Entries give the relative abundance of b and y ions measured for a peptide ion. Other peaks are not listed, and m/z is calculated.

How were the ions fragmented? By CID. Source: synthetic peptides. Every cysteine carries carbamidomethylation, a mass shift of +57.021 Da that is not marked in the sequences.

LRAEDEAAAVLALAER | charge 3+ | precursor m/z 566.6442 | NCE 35
171.12=1 "b3++", 175.12=33 "y1", 188.10=1 "y3++", 235.64=4 "b4++", 270.19=9 "b2", 280.16=2 "y5++", 293.15=2 "b5++", 304.16=246 "y2", 336.71=30 "y6++", 341.23=11 "b3"
375.20=478 "y3", 386.24=33 "y7++", 393.19=4 "b7++", 421.76=34 "y8++", 428.71=54 "b8++", 457.28=33 "y9++", 464.23=154 "b9++", 470.27=52 "b4", 488.28=487 "y4", 513.76=552 "b10++"
557.32=194 "y11++", 559.32=442 "y5", 570.31=32 "b11++", 585.30=11 "b5", 605.82=828 "b12++", 614.83=4 "y12++", 662.37=999 "b13++", 672.40=279 "y6", 679.35=11 "y13++", 697.89=415 "b14++"
714.34=21 "b6", 762.41=235 "b15++", 771.47=77 "y7", 785.38=41 "b7", 792.92=17 "y15++", 842.51=29 "y8", 856.42=30 "b8", 913.55=20 "y9", 927.45=95 "b9", 984.58=3 "y10"
1026.52=55 "b10", 1113.63=1 "y11", 1139.61=4 "b11", 1210.64=4 "b12", 1323.73=1 "b13"

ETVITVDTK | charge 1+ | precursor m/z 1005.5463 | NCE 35
330.17=146 "b3", 363.19=359 "y3", 443.25=184 "b4", 462.26=380 "y4", 544.30=154 "b5", 563.30=999 "y5", 643.37=116 "b6", 676.39=609 "y6", 758.39=240 "b7", 775.46=239 "y7"
859.44=141 "b8", 876.50=176 "y8"

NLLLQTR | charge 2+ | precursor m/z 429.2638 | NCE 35
175.12=31 "y1", 228.13=356 "b2", 259.16=7 "y4++", 276.17=65 "y2", 341.22=439 "b3", 372.24=52 "y6++", 404.23=209 "y3", 454.30=124 "b4", 517.31=746 "y4", 582.36=29 "b5"
630.39=999 "y5", 683.41=19 "b6", 743.48=9 "y6"

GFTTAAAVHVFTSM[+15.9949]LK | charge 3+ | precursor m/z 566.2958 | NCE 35
204.12=3 "y3++", 205.10=67 "b2", 260.20=20 "y2", 298.16=15 "y5++", 306.14=63 "b3", 407.19=44 "b4", 407.23=44 "y3", 421.23=30 "y7++", 428.72=165 "b9++", 478.23=246 "b5"
478.25=246 "b10++", 489.76=121 "y8++", 494.26=189 "y4", 539.29=552 "y9++", 549.27=237 "b6", 551.79=281 "b11++", 574.81=192 "y10++", 595.31=113 "y5", 602.31=73 "b12++", 610.33=703 "y11++"
620.30=62 "b7", 645.83=636 "b13++", 645.85=636 "y12++", 696.37=723 "y13++", 719.35=148 "b14++", 719.37=148 "b8", 742.38=285 "y6", 746.90=999 "y14++", 820.43=12 "y15++", 841.45=78 "y7"
856.43=88 "b9", 955.50=13 "b10", 978.51=15 "y8"

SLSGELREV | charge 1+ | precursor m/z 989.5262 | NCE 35
288.16=21 "b3", 345.18=16 "b4", 403.23=43 "y3", 474.22=82 "b5", 516.31=999 "y4", 587.30=42 "b6", 645.36=35 "y5", 702.38=86 "y6", 743.40=630 "b7", 789.41=342 "y7"
872.45=627 "b8", 902.49=29 "y8"

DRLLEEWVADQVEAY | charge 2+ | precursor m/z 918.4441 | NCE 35
272.14=10 "b2", 382.16=44 "y3", 385.22=12 "b3", 481.23=43 "y4", 498.30=80 "b4", 521.27=9 "b8++", 556.79=7 "b9++", 609.29=57 "y5", 614.30=169 "b10++", 627.35=119 "b5"
678.33=81 "b11++", 724.31=75 "y6", 727.87=220 "b12++", 756.39=226 "b6", 792.39=446 "b13++", 795.35=228 "y7", 827.91=999 "b14++", 860.93=7 "y14++", 894.42=134 "y8", 942.47=309 "b7"
1041.54=891 "b8", 1080.50=129 "y9", 1112.57=453 "b9", 1209.54=67 "y10", 1227.60=207 "b10", 1338.58=47 "y11", 1355.66=201 "b11", 1451.67=10 "y12", 1454.73=353 "b12", 1564.75=12 "y13"
1583.77=81 "b13", 1654.81=5 "b14"

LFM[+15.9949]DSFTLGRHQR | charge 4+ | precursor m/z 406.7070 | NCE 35
147.42=17 "y3+++", 152.09=1 "y2++", 175.12=23 "y1", 199.45=10 "y4+++", 218.46=7 "y5+++", 220.62=7 "y3++", 256.15=39 "y6+++", 261.16=98 "b2", 289.84=175 "y7+++", 298.67=7 "y4++"
303.18=8 "y2", 327.18=367 "y5++", 338.86=62 "y8+++", 367.87=28 "y9+++", 383.73=387 "y6++", 406.21=1 "y10+++", 408.20=3 "b3", 434.25=999 "y7++", 440.24=13 "y3", 441.22=10 "b11+++"
455.22=144 "y11+++", 483.90=7 "b12+++", 504.25=63 "y12+++", 507.78=162 "y8++", 523.22=70 "b4", 551.30=17 "y9++", 596.34=4 "y4", 608.81=8 "y10++", 610.25=163 "b5", 653.36=2 "y5"
661.32=2 "b11++", 682.33=7 "y11++", 725.35=1 "b12++", 757.32=49 "b6", 766.44=5 "y6", 858.37=14 "b7"

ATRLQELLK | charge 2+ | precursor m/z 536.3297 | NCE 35
173.09=9 "b2", 260.20=220 "y2", 285.67=11 "b5++", 315.69=1 "y5++", 329.19=68 "b3", 350.19=44 "b6++", 372.24=10 "y6++", 373.28=250 "y3", 406.73=149 "b7++", 442.28=41 "b4"
450.29=44 "y7++", 463.28=34 "b8++", 500.81=38 "y8++", 502.32=75 "y4", 570.34=136 "b5", 630.38=38 "y5", 699.38=658 "b6", 743.47=103 "y6", 812.46=823 "b7", 899.57=12 "y7"
925.55=999 "b8", 1000.61=1 "y8"

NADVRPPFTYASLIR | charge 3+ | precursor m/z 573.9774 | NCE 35
175.12=10 "y1", 186.09=52 "b2", 201.15=2 "y3++", 280.18=3 "y5++", 288.20=16 "y2", 301.11=21 "b3", 327.17=1 "b6++", 361.71=19 "y6++", 400.18=30 "b4", 401.29=23 "y3"
412.24=15 "y7++", 449.23=10 "b8++", 485.77=1 "y8++", 488.32=82 "y4", 499.76=37 "b9++", 534.30=3 "y9++", 556.28=285 "b5", 559.36=96 "y5", 581.29=12 "b10++", 582.82=24 "y10++"
616.81=53 "b11++", 653.34=3 "b6", 660.87=189 "y11++", 710.41=249 "y12++", 716.86=10 "b13++", 722.42=39 "y6", 750.39=3 "b7", 767.92=999 "y13++", 773.41=11 "b14++", 803.44=57 "y14++"
823.47=18 "y7", 897.46=11 "b8", 970.54=1 "y8", 998.51=10 "b9", 1067.59=1 "y9", 1161.57=1 "b10", 1164.64=1 "y10", 1232.61=1 "b11", 1319.64=1 "b12", 1419.81=1 "y12"

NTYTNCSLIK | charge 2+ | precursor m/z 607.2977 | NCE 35
216.10=189 "b2", 260.20=56 "y2", 373.28=64 "y3", 379.16=152 "b3", 418.22=14 "y7++", 460.31=138 "y4", 480.21=106 "b4", 499.75=251 "y8++", 550.28=162 "y9++", 594.25=53 "b5"
620.34=144 "y5", 734.39=262 "y6", 754.28=55 "b6", 835.43=860 "y7", 841.31=22 "b7", 954.40=38 "b8", 998.50=999 "y8", 1067.48=165 "b9", 1099.55=2 "y9"